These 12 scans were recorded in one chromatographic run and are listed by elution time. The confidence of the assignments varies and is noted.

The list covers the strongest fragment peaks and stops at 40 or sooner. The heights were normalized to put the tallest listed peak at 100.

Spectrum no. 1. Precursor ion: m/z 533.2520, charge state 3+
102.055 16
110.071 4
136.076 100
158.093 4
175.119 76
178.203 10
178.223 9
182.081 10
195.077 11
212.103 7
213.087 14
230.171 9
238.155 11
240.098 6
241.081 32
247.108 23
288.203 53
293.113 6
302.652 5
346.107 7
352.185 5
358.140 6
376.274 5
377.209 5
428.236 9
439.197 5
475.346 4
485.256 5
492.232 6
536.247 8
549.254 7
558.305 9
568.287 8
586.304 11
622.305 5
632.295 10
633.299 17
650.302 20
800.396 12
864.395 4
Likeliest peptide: [+229.1629]-M[+15.9949]DGTVDTPPC[+47.9847]LR
Est. probability: 90%
Other possibilities: none
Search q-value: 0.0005
Fragment assignments:
- y1-NH3+, 158.093
- y1+, 175.119
- whole tag, 230.171
- y2+, 288.203
- int(PPC[+47.9847]), 346.107
- b1+, 377.209
- b2-CH4SO+, 428.236
- y3+, 439.197
- b3-CH4SO+, 485.256
- b2+, 492.232
- y4+, 536.247
- b3+, 549.254
- b4-CH4SO+, 586.304
- a4+, 622.305
- b4-H2O+, 632.295
- y5+, 633.299
- b4+, 650.302
- b6-CH4SO+, 800.396
- b6+, 864.395

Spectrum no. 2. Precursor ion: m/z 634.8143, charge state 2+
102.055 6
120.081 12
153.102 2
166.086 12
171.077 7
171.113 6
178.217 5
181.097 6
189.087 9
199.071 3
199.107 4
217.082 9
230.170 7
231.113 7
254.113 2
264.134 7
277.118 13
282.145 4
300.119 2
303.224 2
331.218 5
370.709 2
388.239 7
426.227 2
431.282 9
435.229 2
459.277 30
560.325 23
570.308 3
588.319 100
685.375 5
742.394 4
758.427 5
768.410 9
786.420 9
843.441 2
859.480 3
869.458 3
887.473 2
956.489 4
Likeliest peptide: [+229.1629]-SVGDGETVEF
Est. probability: 45%
Other possibilities: another sequence or form - 55%
Fragment assignments:
- E immonium, 102.055
- F immonium, 120.081
- y1+, 166.086
- whole tag, 230.170
- y2-H2O+, 277.118
- a4+, 560.325
- b4-H2O+, 570.308
- b4+, 588.319
- b8-H2O+, 956.489

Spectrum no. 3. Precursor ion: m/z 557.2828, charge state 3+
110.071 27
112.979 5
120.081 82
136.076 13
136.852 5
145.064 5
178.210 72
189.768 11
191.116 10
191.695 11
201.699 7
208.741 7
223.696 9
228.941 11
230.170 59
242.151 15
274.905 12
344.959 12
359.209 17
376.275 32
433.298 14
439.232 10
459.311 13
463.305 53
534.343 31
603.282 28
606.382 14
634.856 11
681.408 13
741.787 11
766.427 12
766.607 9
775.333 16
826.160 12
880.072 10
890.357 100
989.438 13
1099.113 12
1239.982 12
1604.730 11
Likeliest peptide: [+229.1629]-EEN[+0.9840]GDDVFASK[+229.1629]
Est. probability: 98%
Other possibilities: none
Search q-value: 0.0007
Fragment assignments:
- F immonium, 120.081
- whole tag, 230.170
- b1+, 359.209
- y1+, 376.275
- y2+, 463.305
- y3+, 534.343
- b3+, 603.282
- y4+, 681.408
- b5+, 775.333
- b6+, 890.357
- b7+, 989.438

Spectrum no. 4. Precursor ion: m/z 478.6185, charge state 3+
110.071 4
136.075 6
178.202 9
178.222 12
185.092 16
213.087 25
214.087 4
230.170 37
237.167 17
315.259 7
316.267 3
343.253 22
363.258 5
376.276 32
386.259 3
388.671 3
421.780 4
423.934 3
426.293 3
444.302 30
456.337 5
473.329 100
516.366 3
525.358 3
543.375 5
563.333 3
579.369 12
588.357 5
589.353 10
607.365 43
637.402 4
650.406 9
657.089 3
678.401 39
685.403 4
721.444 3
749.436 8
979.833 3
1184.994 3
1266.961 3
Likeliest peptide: [+229.1629]-LTYAAPDPK[+229.1629]
Est. probability: 99%
Other possibilities: none
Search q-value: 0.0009
Fragment assignments:
- Y immonium, 136.075
- int(PD-CO), 185.092
- int(PD), 213.087
- whole tag, 230.170
- y2++, 237.167
- a1+, 315.259
- b1+, 343.253
- y1+, 376.276
- b2-H2O+, 426.293
- b2+, 444.302
- y2+, 473.329
- a3+, 579.369
- y3+, 588.357
- b3-H2O+, 589.353
- b3+, 607.365
- a4+, 650.406
- b4+, 678.401
- y4+, 685.403
- a5+, 721.444
- b5+, 749.436

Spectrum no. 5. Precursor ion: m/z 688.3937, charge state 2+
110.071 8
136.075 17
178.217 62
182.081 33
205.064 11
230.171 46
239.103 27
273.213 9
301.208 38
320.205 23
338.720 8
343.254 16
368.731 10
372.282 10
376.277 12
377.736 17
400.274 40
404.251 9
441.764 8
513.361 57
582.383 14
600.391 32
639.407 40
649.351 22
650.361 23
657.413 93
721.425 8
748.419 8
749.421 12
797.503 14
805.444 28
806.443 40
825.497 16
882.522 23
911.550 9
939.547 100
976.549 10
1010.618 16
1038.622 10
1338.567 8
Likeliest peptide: [+229.1629]-AVLSGPAGGVVGY
Est. probability: 99%
Other possibilities: none
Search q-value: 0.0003
Fragment assignments:
- Y immonium, 136.075
- y1+, 182.081
- whole tag, 230.171
- y2+, 239.103
- a1+, 273.213
- b1+, 301.208
- a2+, 372.282
- b2+, 400.274
- b3+, 513.361
- b4-H2O+, 582.383
- b4+, 600.391
- b5-H2O+, 639.407
- b5+, 657.413
- a7+, 797.503
- b7+, 825.497
- b8+, 882.522
- a9+, 911.550
- b9+, 939.547
- a10+, 1010.618
- b10+, 1038.622

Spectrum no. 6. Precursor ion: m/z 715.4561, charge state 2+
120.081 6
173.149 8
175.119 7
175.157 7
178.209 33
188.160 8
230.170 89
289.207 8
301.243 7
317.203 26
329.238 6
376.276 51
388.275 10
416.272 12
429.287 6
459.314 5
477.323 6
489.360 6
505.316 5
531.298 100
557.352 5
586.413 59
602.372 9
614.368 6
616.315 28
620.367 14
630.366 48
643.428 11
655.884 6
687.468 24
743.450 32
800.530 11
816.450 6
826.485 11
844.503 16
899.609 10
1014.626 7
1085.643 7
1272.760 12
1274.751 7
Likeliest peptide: [+229.1629]-SVDVITPLK[+229.1629]
Est. probability: 99%
Other possibilities: none
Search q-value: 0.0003
Fragment assignments:
- whole tag, 230.170
- a1+, 289.207
- b1+, 317.203
- y1+, 376.276
- a2+, 388.275
- b2+, 416.272
- y2+, 489.360
- b3+, 531.298
- y8++, 557.352
- y3+, 586.413
- a4+, 602.372
- b4+, 630.366
- y4+, 687.468
- b5+, 743.450
- b6-H2O+, 826.485
- b6+, 844.503
- y6+, 899.609

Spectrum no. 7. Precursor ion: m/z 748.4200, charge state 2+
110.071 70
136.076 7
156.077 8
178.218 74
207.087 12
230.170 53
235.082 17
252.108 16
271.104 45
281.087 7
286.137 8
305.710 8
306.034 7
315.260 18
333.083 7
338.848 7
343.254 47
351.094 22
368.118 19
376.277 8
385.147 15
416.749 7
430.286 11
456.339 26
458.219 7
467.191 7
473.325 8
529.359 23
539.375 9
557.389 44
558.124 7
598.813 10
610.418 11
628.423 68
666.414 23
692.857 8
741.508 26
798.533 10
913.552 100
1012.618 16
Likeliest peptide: [+229.1629]-LITAIGDVVNHD
Est. probability: 99%
Other possibilities: none
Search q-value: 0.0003
Fragment assignments:
- H immonium, 110.071
- whole tag, 230.170
- int(NH), 252.108
- y2+, 271.104
- a1+, 315.260
- b1+, 343.254
- y3-NH3+, 368.118
- y3+, 385.147
- b2+, 456.339
- y4-NH3+, 467.191
- b3-H2O+, 539.375
- b3+, 557.389
- b4-H2O+, 610.418
- b4+, 628.423
- b5+, 741.508
- b6+, 798.533
- b7+, 913.552
- b8+, 1012.618

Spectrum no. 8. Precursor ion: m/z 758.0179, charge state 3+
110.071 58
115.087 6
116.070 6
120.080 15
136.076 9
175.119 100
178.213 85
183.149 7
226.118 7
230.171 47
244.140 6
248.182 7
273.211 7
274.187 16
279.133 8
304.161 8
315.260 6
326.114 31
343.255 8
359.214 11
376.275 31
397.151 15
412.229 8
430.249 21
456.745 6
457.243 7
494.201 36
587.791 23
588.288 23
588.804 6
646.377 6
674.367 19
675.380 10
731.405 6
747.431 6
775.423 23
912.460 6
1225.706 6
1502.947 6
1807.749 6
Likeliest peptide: [+229.1629]-EAPFTHFDPSC[+57.0215]LFPAC[+47.9847]R
Est. probability: 90%
Other possibilities: none
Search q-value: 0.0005
Fragment assignments:
- H immonium, 110.071
- F immonium, 120.080
- y1+, 175.119
- whole tag, 230.171
- y2+, 326.114
- b1+, 359.214
- y3+, 397.151
- b2+, 430.249
- b6++, 456.745
- b6++ iso1, 457.243
- y4+, 494.201
- b8++, 587.791
- b8++ iso1, 588.288
- a4+, 646.377
- b4+, 674.367
- a5+, 747.431
- b5+, 775.423

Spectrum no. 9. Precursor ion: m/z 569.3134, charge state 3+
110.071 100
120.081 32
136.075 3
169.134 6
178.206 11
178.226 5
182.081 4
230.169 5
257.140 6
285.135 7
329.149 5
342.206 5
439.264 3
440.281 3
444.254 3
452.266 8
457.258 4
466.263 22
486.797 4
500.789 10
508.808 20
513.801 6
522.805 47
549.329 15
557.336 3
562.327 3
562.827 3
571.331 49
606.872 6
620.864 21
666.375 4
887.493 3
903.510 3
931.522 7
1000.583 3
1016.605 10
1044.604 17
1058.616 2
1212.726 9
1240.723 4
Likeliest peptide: [+229.1629]-ARPEFTLPVHFY
Est. probability: 99%
Other possibilities: none
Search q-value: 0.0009
Fragment assignments:
- H immonium, 110.071
- F immonium, 120.081
- Y immonium, 136.075
- y1+, 182.081
- whole tag, 230.169
- int(HF-CO), 257.140
- int(HF), 285.135
- y2+, 329.149
- b4++, 342.206
- b2-NH3+, 440.281
- b6-H2O++, 457.258
- b6++, 466.263
- b7-H2O++, 513.801
- b7++, 522.805
- b8-H2O++, 562.327
- b8-H2O++ iso1, 562.827
- b8++, 571.331
- b9++, 620.864
- b4-NH3+, 666.375
- b6+, 931.522
- a7+, 1016.605
- b7+, 1044.604
- a9+, 1212.726
- b9+, 1240.723

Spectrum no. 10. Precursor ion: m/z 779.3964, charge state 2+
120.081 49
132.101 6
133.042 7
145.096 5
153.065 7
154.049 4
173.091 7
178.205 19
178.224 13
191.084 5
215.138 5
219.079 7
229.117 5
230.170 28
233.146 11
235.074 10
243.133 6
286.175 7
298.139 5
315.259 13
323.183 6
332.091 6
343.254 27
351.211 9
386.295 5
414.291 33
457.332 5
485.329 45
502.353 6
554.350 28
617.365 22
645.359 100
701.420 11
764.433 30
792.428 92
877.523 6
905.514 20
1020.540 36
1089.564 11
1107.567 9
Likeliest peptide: [+229.1629]-LAAC[+57.0215]FLDSM[+15.9949]ATL
Est. probability: 99%
Other possibilities: none
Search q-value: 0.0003
Fragment assignments:
- F immonium, 120.081
- y1+, 132.101
- C(cam) immonium, 133.042
- int(AT-CO), 145.096
- int(AT), 173.091
- int(M[+15.9949]A-CO), 191.084
- y2-H2O+, 215.138
- int(M[+15.9949]A), 219.079
- int(LD), 229.117
- whole tag, 230.170
- y2+, 233.146
- int(SM[+15.9949]), 235.074
- y3-H2O+, 286.175
- a1+, 315.259
- b1+, 343.254
- a2+, 386.295
- b2+, 414.291
- a3+, 457.332
- b3+, 485.329
- a4+, 617.365
- b4+, 645.359
- a5+, 764.433
- b5+, 792.428
- b6+, 905.514
- b7+, 1020.540
- b8-H2O+, 1089.564
- b8+, 1107.567

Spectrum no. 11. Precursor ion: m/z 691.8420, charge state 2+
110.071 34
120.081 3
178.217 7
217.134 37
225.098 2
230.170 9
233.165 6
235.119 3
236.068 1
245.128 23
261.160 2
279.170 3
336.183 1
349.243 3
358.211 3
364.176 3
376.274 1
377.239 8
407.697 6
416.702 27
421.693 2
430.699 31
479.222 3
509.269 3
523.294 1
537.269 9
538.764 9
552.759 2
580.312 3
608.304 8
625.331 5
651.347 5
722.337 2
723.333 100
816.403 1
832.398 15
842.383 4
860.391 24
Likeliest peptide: [+229.1629]-FC[+57.0215]ADHPFLF
Est. probability: 85%
Other possibilities: [+229.1629]-FC[+57.0215]ADHPFIF - 15%
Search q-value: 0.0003
Fragment assignments for the first candidate:
- H immonium, 110.071
- F immonium, 120.081
- int(PF-CO), 217.134
- whole tag, 230.170
- int(HP), 235.119
- int(PF), 245.128
- y2-H2O+, 261.160
- y2+, 279.170
- a1+, 349.243
- int(PFL), 358.211
- b1+, 377.239
- b5-H2O++, 421.693
- b5++, 430.699
- b6++, 479.222
- a2+, 509.269
- y4+, 523.294
- b2+, 537.269
- b7++, 552.759
- a3+, 580.312
- b3+, 608.304
- b4+, 723.333
- a5+, 832.398
- b5-H2O+, 842.383
- b5+, 860.391

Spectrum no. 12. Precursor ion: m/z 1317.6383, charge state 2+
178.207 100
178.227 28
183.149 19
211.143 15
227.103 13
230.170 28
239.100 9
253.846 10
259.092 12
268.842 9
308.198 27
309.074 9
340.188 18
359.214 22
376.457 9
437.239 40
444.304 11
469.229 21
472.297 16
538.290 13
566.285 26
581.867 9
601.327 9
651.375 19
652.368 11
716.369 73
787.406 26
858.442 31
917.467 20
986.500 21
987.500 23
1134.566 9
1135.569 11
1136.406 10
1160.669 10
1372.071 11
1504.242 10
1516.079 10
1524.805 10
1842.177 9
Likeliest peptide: [+229.1629]-EIEDAAQFATADPEPPLEELGY
Est. probability: 90%
Other possibilities: none
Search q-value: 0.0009
Fragment assignments:
- whole tag, 230.170
- y2+, 239.100
- int(PPL), 308.198
- int(PLE), 340.188
- b1+, 359.214
- int(EPPL), 437.239
- a2+, 444.304
- int(PLEE), 469.229
- b2+, 472.297
- int(PPLEE), 566.285
- b4+, 716.369
- b5+, 787.406
- b6+, 858.442
- y8+, 917.467
- b7+, 986.500
- b7+ iso1, 987.500

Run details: The sample was obtained from Mus musculus. The study asks what unique and redundant roles obscurin and its homolog Obsl1 play in skeletal muscle, using obscurin knockout, muscle-specific Obsl1 knockout and double knockout mice. Tibialis anterior and soleus muscle proteomes were compared between control and knockout genotypes using isobaric labelling with all genotypes multiplexed in one set per muscle. Recorded for this sample: run type: fraction series; material: tibialis anterior muscle. The sample was digested using trypsin. How were the spectra acquired? On LTQ Orbitrap Elite, using HCD.